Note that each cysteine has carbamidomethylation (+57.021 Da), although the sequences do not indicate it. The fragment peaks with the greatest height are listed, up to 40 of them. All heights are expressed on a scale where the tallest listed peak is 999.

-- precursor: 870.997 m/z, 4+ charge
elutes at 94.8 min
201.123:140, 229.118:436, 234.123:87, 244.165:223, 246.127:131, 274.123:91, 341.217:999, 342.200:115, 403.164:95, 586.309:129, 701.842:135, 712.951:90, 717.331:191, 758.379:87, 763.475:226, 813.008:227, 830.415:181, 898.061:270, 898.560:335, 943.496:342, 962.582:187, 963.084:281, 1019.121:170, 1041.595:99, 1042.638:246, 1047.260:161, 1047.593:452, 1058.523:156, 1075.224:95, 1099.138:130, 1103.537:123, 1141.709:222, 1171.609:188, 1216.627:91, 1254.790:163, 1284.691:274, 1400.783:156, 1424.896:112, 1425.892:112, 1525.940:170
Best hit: IDIPANRYDLLCLEGLVTGLLVFQGKLKPPK, high, 99%
Calculated monoisotopic mass: 3479.9578 Da
Matched intensity: 87%
Backbone bonds with an ion: 17 of 30
Measured neutral mass: 3479.959 Da
Order taken from the database: I1-D2, P4-Y8, G15-L16, G19-L20, F23-K28, P30-K31
Interpreted peaks: 244.165 = y2 | 341.217 = y3 | 1042.638 = y9 | 1141.709 = y10 | 1254.790 = y11 | 1424.896 = y13 | 712.951 = y13^2+ | 1525.940 = y14 | 763.475 = y14^2+ | 813.008 = y15^2+ | 898.061 = y17^2+ | 962.582 = y18^2+ | 1019.121 = y19^2+ | 1099.138 = y20^2+ | 1047.260 = y28^3+ | 229.118 = b2 | 342.200 = b3 | 943.496 = b8 | 1058.523 = b9 | 1171.609 = b10 | 586.309 = b10^2+ | 1284.691 = b11 | 1047.593 = b28^3+ | 201.123 = a2 | 246.127 = int(LC-CO) | 274.123 = int(LC) | 403.164 = int(CLE) | 717.331 = int(PANRYD) | 898.560 = y17^2+ 13C | 963.084 = y18^2+ 13C | 1425.892 = y13 13C

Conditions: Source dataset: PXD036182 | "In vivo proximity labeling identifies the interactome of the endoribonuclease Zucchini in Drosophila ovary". The sample was sourced from Drosophila melanogaster. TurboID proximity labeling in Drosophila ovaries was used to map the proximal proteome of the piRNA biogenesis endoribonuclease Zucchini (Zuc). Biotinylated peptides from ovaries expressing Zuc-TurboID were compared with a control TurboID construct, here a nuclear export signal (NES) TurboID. The sample: material: ovary; extract: streptavidin-enriched biotinylated peptides. Enzymatic digestion was performed using trypsin. Run on Orbitrap Eclipse, fragmented with HCD.